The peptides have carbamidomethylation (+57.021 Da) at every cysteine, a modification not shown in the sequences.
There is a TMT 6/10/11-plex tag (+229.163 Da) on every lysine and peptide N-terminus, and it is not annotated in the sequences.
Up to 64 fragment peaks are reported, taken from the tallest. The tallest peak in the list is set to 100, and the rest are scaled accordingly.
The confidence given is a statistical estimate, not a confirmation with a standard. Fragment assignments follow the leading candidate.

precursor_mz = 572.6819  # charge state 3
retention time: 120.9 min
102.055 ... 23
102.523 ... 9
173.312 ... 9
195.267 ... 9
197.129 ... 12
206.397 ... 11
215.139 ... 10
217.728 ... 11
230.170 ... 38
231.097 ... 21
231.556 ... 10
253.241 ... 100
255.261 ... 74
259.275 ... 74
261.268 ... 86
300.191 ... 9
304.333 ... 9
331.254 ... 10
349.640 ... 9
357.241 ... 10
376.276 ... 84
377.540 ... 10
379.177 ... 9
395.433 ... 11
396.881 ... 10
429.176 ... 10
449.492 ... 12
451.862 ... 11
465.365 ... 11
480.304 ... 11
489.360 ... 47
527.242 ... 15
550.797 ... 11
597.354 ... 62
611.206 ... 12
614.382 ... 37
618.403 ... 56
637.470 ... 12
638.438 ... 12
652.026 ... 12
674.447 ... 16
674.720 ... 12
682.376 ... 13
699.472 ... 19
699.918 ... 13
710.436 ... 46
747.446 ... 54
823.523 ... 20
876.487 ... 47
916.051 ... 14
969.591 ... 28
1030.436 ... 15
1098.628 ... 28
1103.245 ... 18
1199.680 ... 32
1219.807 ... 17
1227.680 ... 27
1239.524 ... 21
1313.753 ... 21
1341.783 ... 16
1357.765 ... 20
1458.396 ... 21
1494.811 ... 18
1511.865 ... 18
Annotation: y1 +K 376.28 | y2 +L 489.36 | y3 +E 618.40 | y4 +E 747.45 | y5 +E 876.49 | b3 +RVE 614.38 | b6 +ILE 969.59 | b7 +E 1098.63 | b8 +E 1227.68 | y9-NH3 1313.75 | b3-NH3 597.35 | b4-NH3 710.44 | b5-NH3 823.52 | a8 1199.68 | immonium E 102.06 | whole tag 230.17
Call: RVEILEEELK
How sure: 0.99
Mods: only the fixed ones
Molecular formula: C71[13C]8H136N16[15N]2O23
Monoisotopic mass: 1715.0235 Da
Intensity explained: 42%
Backbone bonds with an ion: 6 of 9
Protein: DUF4795 domain-containing protein (MGAL_10B048926, A0A8B6G5Q9)
Taxon: Mytilus galloprovincialis
Observed mass: 1715.024 Da
Order not fixed by the main ion series: R1-E3

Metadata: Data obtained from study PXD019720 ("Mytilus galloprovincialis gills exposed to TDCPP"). The material is from Mytilus galloprovincialis. Proteolysis was carried out with trypsin. Which instrument? LTQ Orbitrap Elite.